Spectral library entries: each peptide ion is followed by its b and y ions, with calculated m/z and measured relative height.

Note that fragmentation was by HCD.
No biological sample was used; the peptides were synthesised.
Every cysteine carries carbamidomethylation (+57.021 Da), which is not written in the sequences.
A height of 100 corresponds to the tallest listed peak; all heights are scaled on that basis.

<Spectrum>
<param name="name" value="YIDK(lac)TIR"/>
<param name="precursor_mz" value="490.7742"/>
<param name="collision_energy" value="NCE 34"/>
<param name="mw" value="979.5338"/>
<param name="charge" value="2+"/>
<MZ>175.119 277.155 288.203 352.701 389.251 392.182 409.243 589.367 704.394 817.478</MZ>
<abundance>10 3 3 1 6 1 1 23 100 24</abundance>
<label>"y1" "b2" "y2" "y5²⁺" "y3" "b3" "y6²⁺" "y4" "y5" "y6"</label>
</Spectrum>

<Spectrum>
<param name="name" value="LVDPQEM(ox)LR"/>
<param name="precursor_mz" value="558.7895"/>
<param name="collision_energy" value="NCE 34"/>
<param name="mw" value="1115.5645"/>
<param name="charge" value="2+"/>
<MZ>175.119 213.160 288.203 328.187 395.200 452.713 564.281 692.340 789.392 904.419 1003.488</MZ>
<abundance>46 35 7 14 63 4 20 21 100 58 9</abundance>
<label>"y1" "b2" "y2" "b3" "y6²⁺" "y7²⁺" "y4" "y5" "y6" "y7" "y8"</label>
</Spectrum>

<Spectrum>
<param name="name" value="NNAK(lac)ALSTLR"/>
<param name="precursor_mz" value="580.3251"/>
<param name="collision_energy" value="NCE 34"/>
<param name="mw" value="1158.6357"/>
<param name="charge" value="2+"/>
<MZ>175.119 229.093 288.203 300.130 386.203 389.251 430.764 466.282 476.283 500.246 571.283 589.367 660.404 684.367 860.520 872.447 931.557 1045.600</MZ>
<abundance>15 38 4 28 4 6 3 1 29 3 2 40 100 1 66 1 52 1</abundance>
<label>"y1" "b2" "y2" "b3" "b7²⁺" "y3" "y7²⁺" "y8²⁺" "y4" "b4" "b5" "y5" "y6" "b6" "y7" "b8" "y8" "y9"</label>
</Spectrum>

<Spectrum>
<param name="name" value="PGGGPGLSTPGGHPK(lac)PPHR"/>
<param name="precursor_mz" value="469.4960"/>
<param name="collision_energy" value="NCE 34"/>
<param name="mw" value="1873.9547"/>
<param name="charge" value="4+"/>
<MZ>155.081 175.119 212.103 253.645 269.124 312.178 353.703 366.177 384.540 402.230 409.231 418.223 423.199 470.759 499.270 506.283 527.781 536.283 536.286 576.307 623.315 626.831 670.347 706.399 803.452 940.511 997.533 1054.554 1151.607</MZ>
<abundance>7 14 7 4 15 2 1 5 6 23 6 1 52 5 2 58 9 11 11 54 3 4 3 6 100 1 2 5 2</abundance>
<label>"b2" "y1" "b3" "y4²⁺" "b4" "y2" "y5²⁺" "b5" "y10³⁺" "y6²⁺" "y3" "y11³⁺" "b6" "y7²⁺" "y8²⁺" "y4" "y9²⁺" "b7" "y15³⁺" "y10²⁺" "b8" "y11²⁺" "y12²⁺" "y5" "y6" "y7" "y8" "y9" "y10"</label>
</Spectrum>

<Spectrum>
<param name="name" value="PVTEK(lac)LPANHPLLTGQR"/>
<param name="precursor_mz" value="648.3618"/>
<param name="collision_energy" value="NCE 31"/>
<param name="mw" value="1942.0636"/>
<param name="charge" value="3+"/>
<MZ>175.119 197.128 298.176 314.171 360.199 392.737 427.219 454.758 461.247 518.288 553.807 574.331 602.333 627.335 628.835 658.875 685.377 687.415 740.419 758.933 784.468 823.455 873.979 908.509 921.526 923.513 1022.552 1035.569 1106.607 1159.611 1203.659 1316.743</MZ>
<abundance>68 67 18 1 5 15 10 2 20 3 4 16 99 12 2 19 1 4 24 13 100 6 59 1 7 2 3 7 8 5 61 1</abundance>
<label>"y1" "b2" "b3" "b5²⁺" "y3" "y7²⁺" "b4" "b8²⁺" "y4" "y9²⁺" "y10²⁺" "y5" "y11²⁺" "b5" "b11²⁺" "y12²⁺" "b12²⁺" "y6" "b6" "y13²⁺" "y7" "y14²⁺" "y15²⁺" "b8" "y8" "y16²⁺" "b9" "y9" "y10" "b10" "y11" "y12"</label>
</Spectrum>

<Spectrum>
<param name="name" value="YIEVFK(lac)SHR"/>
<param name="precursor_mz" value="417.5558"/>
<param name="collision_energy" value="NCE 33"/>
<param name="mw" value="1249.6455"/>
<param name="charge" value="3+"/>
<MZ>156.593 175.119 200.109 277.155 300.167 312.178 373.701 399.210 406.197 423.235 470.245 487.756 544.298 599.326 746.394 845.463 974.505</MZ>
<abundance>1 46 1 6 11 20 33 85 5 6 1 3 2 63 100 30 14</abundance>
<label>"y2²⁺" "y1" "y3²⁺" "b2" "y4²⁺" "y2" "y5²⁺" "y3" "b3" "y6²⁺" "b7²⁺" "y7²⁺" "y8²⁺" "y4" "y5" "y6" "y7"</label>
</Spectrum>

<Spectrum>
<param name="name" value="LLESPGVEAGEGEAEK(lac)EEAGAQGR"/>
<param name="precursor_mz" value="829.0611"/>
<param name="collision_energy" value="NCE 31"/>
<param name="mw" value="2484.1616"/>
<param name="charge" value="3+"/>
<MZ>175.119 216.122 227.175 232.140 244.632 356.218 360.199 431.236 443.250 488.258 509.252 540.303 559.295 573.773 597.324 609.291 688.337 696.393 702.323 795.356 817.380 825.435 830.874 895.395 896.472 944.930 953.494 999.463 1017.496 1021.967 1065.483 1082.536 1127.521 1139.558 1146.539 1217.576 1268.600 1339.638 1346.618 1403.640 1468.680 1589.704 1660.741 1668.796 1789.783</MZ>
<abundance>24 1 38 54 3 20 41 17 18 100 15 2 74 2 2 1 85 18 4 1 89 11 1 3 11 1 5 8 37 15 3 5 1 6 18 11 6 5 2 6 8 1 2 1 1</abundance>
<label>"y1" "y4²⁺" "b2" "y2" "y5²⁺" "b3" "y3" "y4" "b4" "y5" "y9²⁺" "b5" "y6" "y10²⁺" "b6" "y11²⁺" "y7" "b7" "y13²⁺" "y15²⁺" "y8" "b8" "y16²⁺" "y17²⁺" "b9" "y18²⁺" "b10" "b19²⁺" "y9" "y20²⁺" "y21²⁺" "b11" "b22²⁺" "b12" "y10" "y11" "b13" "b14" "y12" "y13" "b15" "y15" "y16" "b16" "y17"</label>
</Spectrum>

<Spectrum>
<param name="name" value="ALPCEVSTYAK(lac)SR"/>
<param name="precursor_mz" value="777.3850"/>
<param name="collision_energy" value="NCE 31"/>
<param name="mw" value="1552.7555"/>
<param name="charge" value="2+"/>
<MZ>175.119 185.128 262.151 282.181 462.267 533.304 646.813 685.324 696.367 797.415 884.447 983.516 1021.466 1112.558</MZ>
<abundance>27 8 13 1 10 14 1 1 26 32 100 39 1 57</abundance>
<label>"y1" "b2" "y2" "b3" "y3" "y4" "b11²⁺" "y11²⁺" "y5" "y6" "y7" "y8" "b9" "y9"</label>
</Spectrum>

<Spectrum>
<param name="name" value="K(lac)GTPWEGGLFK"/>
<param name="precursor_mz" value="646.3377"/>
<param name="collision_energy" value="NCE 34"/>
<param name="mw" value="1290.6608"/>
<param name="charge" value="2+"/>
<MZ>147.113 258.145 294.181 359.193 386.187 407.265 418.719 464.287 467.245 517.769 521.308 642.325 650.351 771.367 836.430 885.410 933.483 998.494 1034.531 1091.552 1145.563</MZ>
<abundance>11 50 14 69 1 3 1 5 22 3 27 1 26 1 22 1 100 1 14 17 1</abundance>
<label>"y1" "b2" "y2" "b3" "b6²⁺" "y3" "y7²⁺" "y4" "y8²⁺" "y9²⁺" "y5" "b5" "y6" "b6" "y7" "b8" "y8" "b9" "y9" "y10" "b10"</label>
</Spectrum>